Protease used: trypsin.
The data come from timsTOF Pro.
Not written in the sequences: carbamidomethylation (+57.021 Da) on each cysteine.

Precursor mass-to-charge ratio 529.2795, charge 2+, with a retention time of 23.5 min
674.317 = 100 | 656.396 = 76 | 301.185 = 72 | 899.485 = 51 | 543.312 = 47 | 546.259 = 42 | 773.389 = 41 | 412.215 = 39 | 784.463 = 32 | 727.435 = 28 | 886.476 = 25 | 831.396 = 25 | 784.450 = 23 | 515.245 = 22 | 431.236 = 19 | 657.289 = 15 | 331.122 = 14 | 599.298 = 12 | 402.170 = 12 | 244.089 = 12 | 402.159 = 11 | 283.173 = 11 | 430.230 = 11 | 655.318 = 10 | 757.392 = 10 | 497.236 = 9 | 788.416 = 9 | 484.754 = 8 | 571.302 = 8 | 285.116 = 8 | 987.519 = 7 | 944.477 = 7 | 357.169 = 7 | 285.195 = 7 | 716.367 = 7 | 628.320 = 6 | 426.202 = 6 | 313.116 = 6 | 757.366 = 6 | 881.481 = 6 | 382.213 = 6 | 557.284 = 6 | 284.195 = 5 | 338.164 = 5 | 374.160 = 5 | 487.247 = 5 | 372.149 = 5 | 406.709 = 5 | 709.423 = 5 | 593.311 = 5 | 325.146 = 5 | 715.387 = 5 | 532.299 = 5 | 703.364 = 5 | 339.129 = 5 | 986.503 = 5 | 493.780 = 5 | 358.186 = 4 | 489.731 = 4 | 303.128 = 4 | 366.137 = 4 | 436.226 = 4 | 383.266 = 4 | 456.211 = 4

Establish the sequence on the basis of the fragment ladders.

The neutral mass is 1056.544 Da for the 2+ precursor at m/z 529.2795.

y series from the C-terminal end, starting value H2O + H+ (19.018):
y(n) 301.185: +282.167 = a stretch of undetermined residues
y(n) 430.230: +129.045 = E
y(n) 543.312: +113.082 = L/I
y(n) 656.396: +113.084 = L/I
y(n) 727.435: +71.039 = A
y(n) 784.463: +57.028 = G
y(n) 899.485: +115.022 = D
y(n) 986.503: +87.018 = S
From: last y ion; to: whole peptide (MH+); difference: 71.05 = A

Here is the b series, read from the N-terminus and starting from a proton (1.007):
b(n) 331.122: +330.115 = a stretch of undetermined residues
b(n) 402.159: +71.037 = A
b(n) 515.245: +113.086 = L/I
b(n) 628.320: +113.075 = L/I
b(n) 757.366: +129.046 = E
Mass difference, last b ion to MH+ minus H2O: 282.18 = a stretch of undetermined residues

Partial sequence: ASDGALLE[282.167]. Mass does not tell L from I, so L stands for either.

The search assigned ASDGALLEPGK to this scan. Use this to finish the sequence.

PGK accounts for the 282.167 gap (calc. 282.169).
Whole peptide: calculated 1056.545 Da, measured 1056.544.

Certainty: 0.99
What each peak is: 283.17 (y3-H2O); 301.19 (y3); 303.13 (a4); 313.12 (b4-H2O); 331.12 (b4); 402.16 (b5); 412.22 (y4-H2O); 430.23 (y4); 484.75 (y10-H2O²⁺); 487.25 (a6); 497.24 (b6-H2O); 515.25 (b6); 543.31 (y5); 628.32 (b7); 656.40 (y6); 709.42 (y7-H2O); 727.44 (y7); 757.37 (b8); 784.46 (y8); 881.48 (y9-H2O); 899.49 (y9); 986.50 (y10)